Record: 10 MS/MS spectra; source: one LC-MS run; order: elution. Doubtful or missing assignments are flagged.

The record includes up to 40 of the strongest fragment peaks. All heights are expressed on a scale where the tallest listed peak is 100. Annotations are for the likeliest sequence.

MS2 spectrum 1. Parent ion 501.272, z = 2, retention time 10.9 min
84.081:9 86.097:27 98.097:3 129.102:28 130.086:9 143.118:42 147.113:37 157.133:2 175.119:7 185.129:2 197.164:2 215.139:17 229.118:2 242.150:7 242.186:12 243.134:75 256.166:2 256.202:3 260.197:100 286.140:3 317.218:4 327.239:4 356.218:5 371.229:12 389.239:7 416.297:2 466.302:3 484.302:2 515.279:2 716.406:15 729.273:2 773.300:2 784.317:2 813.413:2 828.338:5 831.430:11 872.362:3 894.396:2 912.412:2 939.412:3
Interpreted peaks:
mz,ion
175.119,y1
416.297,y3
716.406,y6
831.430,y7
286.140,b2
143.118,a1
371.229,internal EIK
84.081,Imm-K-NH3
86.097,Imm-L/I
Shortlist:
* [+57.0215]-LDGNEIKR - weak, 50%

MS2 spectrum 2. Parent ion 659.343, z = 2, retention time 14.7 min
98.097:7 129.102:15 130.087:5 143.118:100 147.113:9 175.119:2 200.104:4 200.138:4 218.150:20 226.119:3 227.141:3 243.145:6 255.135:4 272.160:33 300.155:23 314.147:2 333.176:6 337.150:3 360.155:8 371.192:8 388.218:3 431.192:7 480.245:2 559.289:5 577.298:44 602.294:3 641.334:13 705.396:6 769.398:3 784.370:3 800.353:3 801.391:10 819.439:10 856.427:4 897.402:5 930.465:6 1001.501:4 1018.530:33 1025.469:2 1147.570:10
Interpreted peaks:
mz,ion
147.113,y1
218.150,y2
333.176,y3
480.245,y4
577.298,y5
705.396,y6
819.439,y7
1018.530,y9
1147.570,y10
300.155,b2
371.192,b3
129.102,y1-H2O
130.087,y1-NH3
200.138,y2-H2O
559.289,y5-H2O
930.465,y8-NH3
1001.501,y9-NH3
143.118,a1
272.160,a2
200.104,internal AQ
243.145,internal NK
314.147,internal AQN
360.155,internal PFD
431.192,internal PFDA
Shortlist:
* [+57.0215]-IEAQNKPFDAK - strong, 90%

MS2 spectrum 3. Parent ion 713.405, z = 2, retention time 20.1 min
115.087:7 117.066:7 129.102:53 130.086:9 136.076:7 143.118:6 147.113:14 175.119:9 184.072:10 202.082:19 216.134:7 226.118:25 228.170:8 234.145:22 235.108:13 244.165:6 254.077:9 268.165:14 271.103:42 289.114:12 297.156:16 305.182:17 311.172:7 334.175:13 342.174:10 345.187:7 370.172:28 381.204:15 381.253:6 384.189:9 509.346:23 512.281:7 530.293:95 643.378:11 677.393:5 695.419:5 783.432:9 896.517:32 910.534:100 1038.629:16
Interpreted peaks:
mz,ion
147.113,y1
234.145,y2
305.182,y3
530.293,y5
643.378,y6
910.534,y9
1038.629,y10
202.082,b2
289.114,b3
783.432,b8
896.517,b9
129.102,y1-H2O
130.086,y1-NH3
216.134,y2-H2O
512.281,y5-H2O
184.072,b2-H2O
271.103,b3-H2O
370.172,b4-H2O
117.066,a1
226.118,internal PQ
228.170,internal VK
268.165,internal PVA
297.156,internal PQA
384.189,internal PQAS
Shortlist:
* [+57.0215]-SGSVKPVALPQASK - moderate, 75%

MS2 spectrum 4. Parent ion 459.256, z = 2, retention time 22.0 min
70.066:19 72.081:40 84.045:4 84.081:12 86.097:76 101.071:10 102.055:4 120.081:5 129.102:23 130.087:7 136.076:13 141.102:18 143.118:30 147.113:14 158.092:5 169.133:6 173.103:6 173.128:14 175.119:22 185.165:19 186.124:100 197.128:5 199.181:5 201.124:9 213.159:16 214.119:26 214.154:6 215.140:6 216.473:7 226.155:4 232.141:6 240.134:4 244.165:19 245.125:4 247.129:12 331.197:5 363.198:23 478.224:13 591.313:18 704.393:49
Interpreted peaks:
mz,ion
175.119,y1
363.198,y3
478.224,y4
591.313,y5
704.393,y6
214.119,b2
158.092,y1-NH3
245.125,y2-NH3
186.124,a2
86.097,Imm-L/I
Shortlist:
* [+43.0058]-GILIDTSR - strong, 85%
Organism: Mus musculus

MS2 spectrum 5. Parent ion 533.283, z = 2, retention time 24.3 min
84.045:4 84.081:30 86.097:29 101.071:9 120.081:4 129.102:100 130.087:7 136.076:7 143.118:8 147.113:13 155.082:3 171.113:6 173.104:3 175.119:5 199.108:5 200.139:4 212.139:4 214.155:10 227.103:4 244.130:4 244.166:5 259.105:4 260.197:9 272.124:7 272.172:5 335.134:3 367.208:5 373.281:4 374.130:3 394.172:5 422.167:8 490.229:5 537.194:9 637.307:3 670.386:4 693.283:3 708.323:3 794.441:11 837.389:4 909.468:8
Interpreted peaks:
mz,ion
147.113,y1
260.197,y2
373.281,y3
794.441,y7
909.468,y8
272.124,b2
693.283,b6
130.087,y1-NH3
129.102,a1
244.130,a2
259.105,internal SGN
335.134,internal GNY
374.130,internal DSGN
422.167,internal SGNY
84.081,Imm-K-NH3
86.097,Imm-L/I
136.076,Imm-Y
Shortlist:
* [+57.0215]-VDSGNYILK - strong, 90%
Organism: Mus musculus

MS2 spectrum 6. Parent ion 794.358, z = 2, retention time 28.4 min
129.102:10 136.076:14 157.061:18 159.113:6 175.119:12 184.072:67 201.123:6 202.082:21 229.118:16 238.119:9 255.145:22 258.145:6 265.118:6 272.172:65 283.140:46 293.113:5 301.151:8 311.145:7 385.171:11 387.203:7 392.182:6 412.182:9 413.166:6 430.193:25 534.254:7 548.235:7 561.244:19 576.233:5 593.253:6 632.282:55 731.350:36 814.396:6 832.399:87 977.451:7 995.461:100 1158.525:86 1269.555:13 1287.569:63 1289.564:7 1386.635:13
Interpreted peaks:
mz,ion
175.119,y1
272.172,y2
561.244,y4
632.282,y5
731.350,y6
832.399,y7
995.461,y8
1158.525,y9
1287.569,y10
1386.635,y11
202.082,b2
301.151,b3
430.193,b4
593.253,b5
255.145,y2-NH3
977.451,y8-H2O
1269.555,y10-H2O
184.072,b2-H2O
283.140,b3-H2O
412.182,b4-H2O
201.123,internal TV
229.118,internal VE
265.118,internal YT
293.113,internal EY
392.182,internal VEY
136.076,Imm-Y
Shortlist:
* [+57.0215]-GSVEYYTVAC[+57.0215]EPR - moderate, 65%

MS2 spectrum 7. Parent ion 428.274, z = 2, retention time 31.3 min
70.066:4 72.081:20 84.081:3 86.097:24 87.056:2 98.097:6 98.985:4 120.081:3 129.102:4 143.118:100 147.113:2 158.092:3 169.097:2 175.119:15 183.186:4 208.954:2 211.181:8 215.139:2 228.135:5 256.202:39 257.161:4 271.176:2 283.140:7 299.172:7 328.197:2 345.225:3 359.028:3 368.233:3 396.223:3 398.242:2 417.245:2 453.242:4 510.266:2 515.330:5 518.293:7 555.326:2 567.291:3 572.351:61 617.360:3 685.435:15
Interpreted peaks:
mz,ion
175.119,y1
345.225,y3
515.330,y5
572.351,y6
685.435,y7
398.242,b4
158.092,y1-NH3
257.161,y2-NH3
328.197,y3-NH3
555.326,y6-NH3
143.118,a1
256.202,a2
228.135,internal LGG
299.172,internal GGLA
72.081,Imm-V
86.097,Imm-L/I
Shortlist:
* [+57.0215]-LLGGLAVR - strong, 90%
Organism: Mus musculus

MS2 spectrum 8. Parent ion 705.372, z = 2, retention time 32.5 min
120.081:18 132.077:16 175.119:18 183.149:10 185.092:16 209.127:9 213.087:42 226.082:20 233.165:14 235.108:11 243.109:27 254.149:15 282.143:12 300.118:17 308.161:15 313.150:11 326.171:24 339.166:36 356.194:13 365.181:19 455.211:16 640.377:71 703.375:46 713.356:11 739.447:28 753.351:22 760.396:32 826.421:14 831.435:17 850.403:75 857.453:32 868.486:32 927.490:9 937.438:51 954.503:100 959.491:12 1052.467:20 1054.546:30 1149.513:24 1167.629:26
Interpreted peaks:
mz,ion
175.119,y1
640.377,y6
739.447,y7
868.486,y8
1054.546,y9
1167.629,y10
243.109,b2
356.194,b3
226.082,b2-NH3
339.166,b3-NH3
753.351,b6-NH3
850.403,b7-NH3
937.438,b8-NH3
185.092,internal PS
308.161,internal EVP-H2O
326.171,internal EVP
Shortlist:
* NQLE[+57.0215]EVPSALPR - moderate, 75%

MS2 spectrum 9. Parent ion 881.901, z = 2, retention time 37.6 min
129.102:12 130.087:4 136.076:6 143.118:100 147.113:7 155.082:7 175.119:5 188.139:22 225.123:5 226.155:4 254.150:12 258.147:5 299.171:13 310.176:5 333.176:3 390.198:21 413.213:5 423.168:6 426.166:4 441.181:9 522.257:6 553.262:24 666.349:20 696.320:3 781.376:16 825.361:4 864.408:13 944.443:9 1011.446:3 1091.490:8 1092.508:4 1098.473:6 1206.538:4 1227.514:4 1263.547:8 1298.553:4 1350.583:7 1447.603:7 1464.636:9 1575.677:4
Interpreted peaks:
mz,ion
147.113,y1
333.176,y3
390.198,y4
553.262,y5
666.349,y6
781.376,y7
944.443,y8
1091.490,y9
1206.538,y10
1263.547,y11
1350.583,y12
1464.636,y13
299.171,b2
413.213,b3
129.102,y1-H2O
130.087,y1-NH3
258.147,y2-H2O
1447.603,y13-NH3
1575.677,y14-NH3
143.118,a1
426.166,internal DFY
136.076,Imm-Y
Shortlist:
* [+57.0215]-IQNSGDFYDLYGGEK - moderate, 65%

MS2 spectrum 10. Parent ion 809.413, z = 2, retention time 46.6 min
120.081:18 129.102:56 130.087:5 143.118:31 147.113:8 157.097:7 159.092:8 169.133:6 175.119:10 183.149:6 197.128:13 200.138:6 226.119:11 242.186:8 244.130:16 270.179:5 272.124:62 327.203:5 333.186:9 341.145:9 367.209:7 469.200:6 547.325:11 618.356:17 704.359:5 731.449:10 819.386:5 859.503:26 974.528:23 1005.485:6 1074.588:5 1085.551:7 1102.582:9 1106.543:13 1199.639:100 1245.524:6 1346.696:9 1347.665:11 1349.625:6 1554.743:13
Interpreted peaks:
mz,ion
175.119,y1
333.186,y3
547.325,y5
618.356,y6
731.449,y7
859.503,y8
974.528,y9
1102.582,y10
1199.639,y11
1346.696,y12
157.097,b1
272.124,b2
1085.551,y10-NH3
129.102,a1
244.130,a2
226.119,internal PQ
341.145,internal PQD
469.200,internal PQDQ
120.081,Imm-F
Shortlist:
* [+57.0215]-VDFPQDQLATLTGR - strong, 85%
Organism: Mus musculus

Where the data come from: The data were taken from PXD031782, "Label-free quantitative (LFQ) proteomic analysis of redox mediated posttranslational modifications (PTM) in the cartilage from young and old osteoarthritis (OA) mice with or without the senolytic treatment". The sample comes from Mus musculus. The study asks whether intra-articular senolytic treatment (UBX0101, a p53/MDM2 interaction inhibitor) changes oxidative post-translational modifications (advanced glycation and lipoxidation end products) and protein abundance in knee joint cartilage of young and aged mice with surgically induced osteoarthritis. Young (10 week) and aged (19 month) male mice received anterior cruciate ligament transection and then vehicle or UBX0101 injections, and cartilage proteins were analysed by label-free proteomics. Protein digestion was performed with trypsin. Spectra from Q Exactive HF.